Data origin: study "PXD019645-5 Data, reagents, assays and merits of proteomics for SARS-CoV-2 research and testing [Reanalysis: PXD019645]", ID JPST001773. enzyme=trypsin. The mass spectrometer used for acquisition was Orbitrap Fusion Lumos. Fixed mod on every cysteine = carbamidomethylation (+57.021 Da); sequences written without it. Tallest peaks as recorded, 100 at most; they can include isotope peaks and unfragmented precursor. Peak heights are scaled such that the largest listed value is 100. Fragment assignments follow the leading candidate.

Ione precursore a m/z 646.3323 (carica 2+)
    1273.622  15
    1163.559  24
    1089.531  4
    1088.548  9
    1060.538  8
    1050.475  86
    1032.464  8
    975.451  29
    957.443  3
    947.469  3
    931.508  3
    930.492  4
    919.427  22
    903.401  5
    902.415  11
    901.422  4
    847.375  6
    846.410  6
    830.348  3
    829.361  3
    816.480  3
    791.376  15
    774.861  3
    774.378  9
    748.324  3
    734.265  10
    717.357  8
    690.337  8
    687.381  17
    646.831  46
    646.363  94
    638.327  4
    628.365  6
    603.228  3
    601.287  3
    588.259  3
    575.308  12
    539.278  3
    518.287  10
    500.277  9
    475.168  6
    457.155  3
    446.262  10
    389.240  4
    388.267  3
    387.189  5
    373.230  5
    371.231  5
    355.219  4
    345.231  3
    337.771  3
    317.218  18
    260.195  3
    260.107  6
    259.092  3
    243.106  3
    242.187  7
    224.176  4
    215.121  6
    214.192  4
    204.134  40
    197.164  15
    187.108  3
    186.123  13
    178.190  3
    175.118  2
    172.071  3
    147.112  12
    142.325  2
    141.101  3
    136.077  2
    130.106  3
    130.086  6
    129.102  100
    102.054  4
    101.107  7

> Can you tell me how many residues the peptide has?
Residues: 11.

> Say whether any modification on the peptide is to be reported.
Modifications to report: none.

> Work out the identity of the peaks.
147.112: y1 +K | 204.134: y2 +G | 317.218: y3 +I | 446.262: y4 +E | 575.308: y5 +E | 690.337: y6 +D | 791.376: y7 +T | 919.427: y8 +Q | 1050.475: y9 +M | 1163.559: y10 +I | 242.187: b2 +KI | 373.230: b3 +M | 717.357: b6 +QTD | 846.410: b7 +E | 975.451: b8 +E | 1088.548: b9 +I | 129.102: y1-H2O | 130.086: y1-NH3 | 186.123: y2-H2O | 187.108: y2-NH3 | 387.189: y7-H2O++ | 901.422: y8-H2O | 902.415: y8-NH3 | 1032.464: y9-H2O | 224.176: b2-H2O | 355.219: b3-H2O | 829.361: b7-NH3 | 957.443: b8-H2O | 101.107: a1 | 214.192: a2 | 345.231: a3 | 1060.538: a9 | 259.092: int. EE | 260.107: int. MQ | 475.168: int. TDEE | 102.054: imm(E) | 130.106: y1-H2O isotope

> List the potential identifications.
KIMQTDEEIGK
Estimated probability: 99%

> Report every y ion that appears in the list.
y1, y2, y3, y4, y5, y6, y7, y8, y9 and y10.

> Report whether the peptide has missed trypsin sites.
n = 1; after K1.

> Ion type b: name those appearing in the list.
b2, b3, b6, b7, b8 and b9.

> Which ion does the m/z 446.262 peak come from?
m/z 446.262: y4, the last 4 residues (EIGK), charge 1+.